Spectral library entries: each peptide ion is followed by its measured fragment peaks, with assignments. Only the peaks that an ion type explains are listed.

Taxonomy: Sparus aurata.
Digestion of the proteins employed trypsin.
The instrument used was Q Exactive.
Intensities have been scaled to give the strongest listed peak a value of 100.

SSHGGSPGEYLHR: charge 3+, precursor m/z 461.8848
102.055 53 E immonium
110.072 100 H immonium
136.076 88 Y immonium
175.119 82 y1
312.177 55 y2
339.141 17 internal SHGG
425.261 79 y3
436.224 22 y7++
495.194 22 b6-H2O
513.205 45 b6
588.324 78 y4
667.275 20 b8
717.365 19 y5
774.388 40 y6
796.320 21 b9
Match probability: 99%

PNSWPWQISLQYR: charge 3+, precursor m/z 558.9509
136.076 29 Y immonium
159.092 64 W immonium
175.119 27 y1
212.102 31 b2
256.145 11 internal WP-CO
284.139 38 internal WP
299.135 28 b3
338.182 12 y2
457.217 15 a4
466.240 28 y3
467.203 15 b4-H2O
485.214 30 b4
579.324 26 y4
582.268 20 b5
666.355 100 y5
779.439 95 y6
890.479 12 y7-NH3
907.501 30 y7
Match probability: 99%

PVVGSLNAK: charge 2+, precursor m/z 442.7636
70.066 100 P immonium
72.081 18 V immonium
84.081 8 K-NH3 immonium
86.097 31 L/I immonium
129.102 8 y1-H2O
130.086 8 y1-NH3
147.112 10 y1
169.133 67 a2
197.128 34 b2
200.138 3 y2-H2O
218.149 4 y2
228.133 4 internal LN
296.197 4 b3
315.166 6 y3-NH3
332.191 9 y3
589.328 10 y6
688.395 13 y7
Match probability: 98%

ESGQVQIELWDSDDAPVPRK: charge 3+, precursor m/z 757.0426
159.091 52 W immonium
186.087 52 internal GQ
197.128 16 internal PV
199.071 31 b2-H2O
215.138 15 internal IE-CO
228.133 28 internal QV
242.149 13 internal QI
243.133 34 internal IE
273.119 65 internal SGQ
298.697 12 y5++
384.151 71 b4-H2O
400.266 77 y3
402.161 15 b4
483.219 22 b5-H2O
596.387 80 y5
643.311 19 y11++
667.424 100 y6
699.849 25 y12++
742.372 18 b7
782.448 32 y7
820.915 17 y14++
875.941 18 y15-H2O++
876.430 24 y15-NH3++
984.507 67 b9
1099.537 85 y10
1285.609 63 b11
1398.698 19 y12
1399.703 21 y12 isotope
1527.738 24 y13
Match probability: 99%